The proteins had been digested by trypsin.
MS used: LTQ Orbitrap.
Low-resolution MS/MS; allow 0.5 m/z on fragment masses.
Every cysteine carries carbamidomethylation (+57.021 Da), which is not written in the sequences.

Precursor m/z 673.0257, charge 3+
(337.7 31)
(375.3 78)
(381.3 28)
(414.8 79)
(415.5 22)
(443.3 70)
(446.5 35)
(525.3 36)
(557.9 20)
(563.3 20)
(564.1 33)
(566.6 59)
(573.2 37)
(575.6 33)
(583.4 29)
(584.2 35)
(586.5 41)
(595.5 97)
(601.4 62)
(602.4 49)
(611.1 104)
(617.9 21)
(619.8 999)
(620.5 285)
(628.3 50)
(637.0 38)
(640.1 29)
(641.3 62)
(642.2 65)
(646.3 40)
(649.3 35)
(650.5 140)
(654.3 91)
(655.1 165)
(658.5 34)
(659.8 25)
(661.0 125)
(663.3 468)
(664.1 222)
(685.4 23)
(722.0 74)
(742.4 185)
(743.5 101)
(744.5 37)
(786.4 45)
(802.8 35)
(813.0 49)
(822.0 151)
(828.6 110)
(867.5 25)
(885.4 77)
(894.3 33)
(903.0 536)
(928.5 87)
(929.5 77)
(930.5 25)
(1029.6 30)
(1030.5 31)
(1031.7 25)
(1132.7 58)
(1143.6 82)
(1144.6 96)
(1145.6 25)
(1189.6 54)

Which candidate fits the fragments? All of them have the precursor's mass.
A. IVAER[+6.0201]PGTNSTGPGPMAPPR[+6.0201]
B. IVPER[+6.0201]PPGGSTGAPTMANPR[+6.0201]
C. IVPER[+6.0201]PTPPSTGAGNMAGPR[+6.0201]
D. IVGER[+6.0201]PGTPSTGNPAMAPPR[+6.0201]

Result: A, IVAER[+6.0201]PGTNSTGPGPMAPPR[+6.0201]. How many b and y ions does each candidate match? 20 for A, 4 for B, 4 for C and 9 for D.

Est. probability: 99%
Matched peaks: y3 (375.3), b5 (575.6), b12(2+) (595.5), b6-18 (654.3), b14-18(2+) (663.3), y15(2+) (722.0), b16(2+) (786.4), b17(2+) (822.0), y8 (828.6), y9 (885.4), y18(2+) (903.0), b11 (1132.7), b12 (1189.6)